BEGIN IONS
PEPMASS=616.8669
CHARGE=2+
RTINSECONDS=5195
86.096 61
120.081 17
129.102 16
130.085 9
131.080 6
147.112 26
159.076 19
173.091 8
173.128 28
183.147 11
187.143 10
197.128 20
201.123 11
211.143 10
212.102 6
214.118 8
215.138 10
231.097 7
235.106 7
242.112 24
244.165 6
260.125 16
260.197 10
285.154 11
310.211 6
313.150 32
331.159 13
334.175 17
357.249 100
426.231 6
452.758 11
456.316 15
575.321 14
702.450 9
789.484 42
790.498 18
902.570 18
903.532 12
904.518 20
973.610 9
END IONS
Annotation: {"y1 +K": 147.11, "y2 +L": 260.20, "y3 +P": 357.25, "y4 +V": 456.32, "y6 +FV": 702.45, "y7 +S": 789.48, "y8 +I": 902.57, "y9 +A": 973.61, "b2 +TG": 159.08, "b3 +T": 260.13, "b4 +A": 331.16, "y1-H2O": 129.10, "y1-NH3": 130.09, "b3-H2O": 242.11, "b4-H2O": 313.15, "b5-H2O": 426.23, "a2": 131.08, "int(TA)": 173.09, "int(IS-CO)": 173.13, "int(PL-CO)": 183.15, "int(VP)": 197.13, "int(IS)": 201.12, "int(PL)": 211.14, "int(SF)": 235.11, "int(VPL)": 310.21, "int(SFV)": 334.18, "immonium L/I": 86.10, "immonium F": 120.08}
Match: TGTAISFVVPLK
P(correct): 0.99
Modifications: none
Calculated mass: 1231.7176 Da
Mass error: +1.3 ppm
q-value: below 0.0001
Neutral mass: 1231.719 Da
Residues the ladder does not order: T1-G2, F7-V8

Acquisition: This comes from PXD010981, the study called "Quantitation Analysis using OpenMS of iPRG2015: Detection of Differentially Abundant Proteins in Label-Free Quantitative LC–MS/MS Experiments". The sample was sourced from Saccharomyces cerevisiae. Benchmark study testing how statistical analysis affects the detection of differentially abundant proteins in label-free LC-MS/MS. Four samples with a constant yeast tryptic digest background were spiked with six proteins at different known amounts, and each sample was analysed in three acquisitions. This project holds the OpenMS analysis exported to mzTab. Sample details: strain: S288c (ATCC 204508); material: tryptic digest of whole cells with spiked-in protein digests; spike-in mixture: sample 1. The digesting enzyme was trypsin. Instrument: Q Exactive (fragmentation by HCD).